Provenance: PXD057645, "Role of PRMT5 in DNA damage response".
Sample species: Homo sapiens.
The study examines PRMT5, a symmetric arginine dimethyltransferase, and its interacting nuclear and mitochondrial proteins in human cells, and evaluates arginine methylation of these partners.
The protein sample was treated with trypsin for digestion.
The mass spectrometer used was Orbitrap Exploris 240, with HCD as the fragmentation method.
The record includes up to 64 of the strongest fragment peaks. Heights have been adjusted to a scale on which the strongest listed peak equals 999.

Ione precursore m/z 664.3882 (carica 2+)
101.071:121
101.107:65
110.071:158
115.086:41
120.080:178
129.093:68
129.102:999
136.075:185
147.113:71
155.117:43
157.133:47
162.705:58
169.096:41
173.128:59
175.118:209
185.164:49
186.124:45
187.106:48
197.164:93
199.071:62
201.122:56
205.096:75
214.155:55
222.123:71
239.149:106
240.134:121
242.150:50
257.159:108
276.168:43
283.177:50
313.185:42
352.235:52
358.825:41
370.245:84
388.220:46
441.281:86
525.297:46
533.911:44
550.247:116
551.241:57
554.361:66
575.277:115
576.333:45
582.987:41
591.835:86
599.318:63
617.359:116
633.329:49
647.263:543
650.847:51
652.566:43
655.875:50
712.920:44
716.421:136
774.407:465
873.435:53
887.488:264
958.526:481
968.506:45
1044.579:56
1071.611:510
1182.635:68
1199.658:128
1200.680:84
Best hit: KQLAIGVNEVTR (confidence 99%)
Mods: none; Molecular formula: C57H102N18O18; Theoretical neutral mass: 1326.7619 Da; Precursor mass error: -0.1 ppm; Bonds covered: 7 of 11; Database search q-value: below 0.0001; Measured neutral mass: 1326.762 Da; Residues whose order the peaks leave open: G6-V10
Ion assignments: 175.118 y(1); 276.168 y(2); 774.407 y(7); 887.488 y(8); 958.526 y(9); 1071.611 y(10); 1199.658 y(11); 257.159 b(2); 370.245 b(3); 441.281 b(4); 554.361 b(5); 1182.635 y(11)-NH3; 591.835 y(11)-NH3++; 239.149 b(2)-H2O; 240.134 b(2)-NH3; 352.235 b(3)-H2O; 101.107 a(1); 655.875 p-NH3++; 242.150 int(AIG); 313.185 int(QLA); 101.071 immonium Q